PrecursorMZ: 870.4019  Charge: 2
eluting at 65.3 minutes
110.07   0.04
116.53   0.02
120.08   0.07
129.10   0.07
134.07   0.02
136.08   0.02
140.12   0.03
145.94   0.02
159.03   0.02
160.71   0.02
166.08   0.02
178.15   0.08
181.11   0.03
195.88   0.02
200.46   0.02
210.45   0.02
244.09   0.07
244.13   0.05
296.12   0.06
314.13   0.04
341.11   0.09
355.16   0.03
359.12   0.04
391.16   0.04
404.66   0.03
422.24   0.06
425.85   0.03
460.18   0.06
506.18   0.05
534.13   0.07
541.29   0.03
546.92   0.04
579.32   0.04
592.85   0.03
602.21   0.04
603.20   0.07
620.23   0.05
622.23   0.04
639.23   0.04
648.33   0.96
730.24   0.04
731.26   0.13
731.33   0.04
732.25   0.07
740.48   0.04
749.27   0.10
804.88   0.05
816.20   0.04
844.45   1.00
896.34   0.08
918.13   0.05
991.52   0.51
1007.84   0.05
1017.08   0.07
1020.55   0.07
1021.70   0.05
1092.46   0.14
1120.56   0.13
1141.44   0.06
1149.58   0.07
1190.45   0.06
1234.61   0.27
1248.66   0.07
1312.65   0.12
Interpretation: EGGDFNEFPVPEQFK
Posterior probability: 99%
PTMs: none
Chemical formula: C80H110N18O26
Calculated monoisotopic mass: 1738.7839 Da
Precursor mass error: +3.1 ppm
Matched intensity: 69%
Organism: Bos taurus
Precursor neutral mass: 1738.789 Da
Labelled peaks:
110.07   0.04 ?
116.53   0.02 ?
120.08   0.07 imm. F
129.10   0.07 y(1)-H2O+
134.07   0.02 ?
136.08   0.02 ?
140.12   0.03 ?
145.94   0.02 ?
159.03   0.02 ?
160.71   0.02 ?
166.08   0.02 ?
178.15   0.08 ?
181.11   0.03 ?
195.88   0.02 ?
200.46   0.02 ?
210.45   0.02 ?
244.09   0.07 b(3)+
244.13   0.05 ?
296.12   0.06 ?
314.13   0.04 ?
341.11   0.09 b(4)-H2O+
355.16   0.03 int PEQ
359.12   0.04 b(4)+
391.16   0.04 int FNE
404.66   0.03 ?
422.24   0.06 y(3)+
425.85   0.03 ?
460.18   0.06 ?
506.18   0.05 b(5)+
534.13   0.07 ?
541.29   0.03 ?
546.92   0.04 ?
579.32   0.04 ?
592.85   0.03 ?
602.21   0.04 b(6)-H2O+
603.20   0.07 b(6)-NH3+
620.23   0.05 b(6)+
622.23   0.04 ?
639.23   0.04 ?
648.33   0.96 y(5)+
730.24   0.04 ?
731.26   0.13 b(7)-H2O+
731.33   0.04 ?
732.25   0.07 b(7)-NH3+
740.48   0.04 ?
749.27   0.10 b(7)+
804.88   0.05 ?
816.20   0.04 ?
844.45   1.00 y(7)+
896.34   0.08 b(8)+
918.13   0.05 ?
991.52   0.51 y(8)+
1007.84   0.05 ?
1017.08   0.07 ?
1020.55   0.07 ?
1021.70   0.05 ?
1092.46   0.14 b(10)+
1120.56   0.13 y(9)+
1141.44   0.06 ?
1149.58   0.07 ?
1190.45   0.06 ?
1234.61   0.27 y(10)+
1248.66   0.07 ?
1312.65   0.12 ?

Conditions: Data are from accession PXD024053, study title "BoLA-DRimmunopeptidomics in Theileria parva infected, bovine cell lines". Sample origin: Bos taurus. No protease digestion was performed before the peptides were measured.